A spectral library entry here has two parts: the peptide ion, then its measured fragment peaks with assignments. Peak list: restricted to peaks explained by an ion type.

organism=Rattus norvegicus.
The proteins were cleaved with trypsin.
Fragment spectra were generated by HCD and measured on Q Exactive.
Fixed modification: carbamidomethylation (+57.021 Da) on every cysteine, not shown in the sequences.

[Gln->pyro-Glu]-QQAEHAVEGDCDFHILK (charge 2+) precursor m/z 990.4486
```
147.113 = 9.9 <y1>
201.088 = 8.1 <int(AE)>
209.103 = 18.2 <int(HA)>
223.155 = 9.9 <int(HI-CO)>
251.152 = 10.8 <int(HI)>
260.195 = 16.5 <y2>
311.134 = 11.4 <b3>
373.280 = 24.5 <y3>
510.339 = 18.1 <y4>
549.241 = 31.5 <a5>
577.235 = 100.0 <b5>
648.276 = 77.6 <b6>
657.410 = 24.0 <y5>
719.343 = 13.8 <a7>
747.346 = 44.5 <b7>
804.310 = 23.9 <b14++>
876.385 = 33.6 <b8>
932.467 = 9.4 <y7>
933.410 = 11.3 <b9>
1048.423 = 14.4 <b10>
1104.516 = 36.9 <y9>
1233.552 = 40.4 <y10>
1323.476 = 30.3 <b12>
1332.620 = 37.8 <y11>
1403.662 = 36.8 <y12>
1470.554 = 54.9 <b13>
```
Reliability: near certain, 99%

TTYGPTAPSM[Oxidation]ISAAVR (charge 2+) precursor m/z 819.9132
```
171.113 = 3.9 <int(AV)>
175.107 = 4.2 <a2>
181.097 = 7.2 <int(PT-H2O)>
185.092 = 7.8 <b2-H2O>
199.108 = 4.2 <int(PT)>
203.103 = 10.6 <b2>
238.118 = 12.2 <int(GPT-H2O)>
252.134 = 7.1 <int(PTA-H2O)>
256.129 = 6.6 <int(GPT)>
270.145 = 4.8 <int(PTA)>
327.166 = 7.1 <int(GPTA)>
348.155 = 7.5 <b3-H2O>
423.187 = 4.6 <b4>
474.254 = 7.6 <y9++>
503.294 = 7.4 <y5>
509.772 = 4.7 <y10++>
608.820 = 8.4 <y12++>
616.376 = 4.1 <y6>
637.331 = 4.2 <y13++>
674.315 = 8.0 <b7-H2O>
850.443 = 3.7 <y8>
883.498 = 58.8 <y9-CH4SO>
947.496 = 100.0 <y9>
954.535 = 7.9 <y10-CH4SO>
1018.533 = 16.2 <y10>
1152.638 = 13.8 <y12-CH4SO>
1209.659 = 8.9 <y13-CH4SO>
1216.634 = 17.7 <y12>
1273.654 = 15.6 <y13>
1436.715 = 3.5 <y14>
```
Reliability: near certain, 99%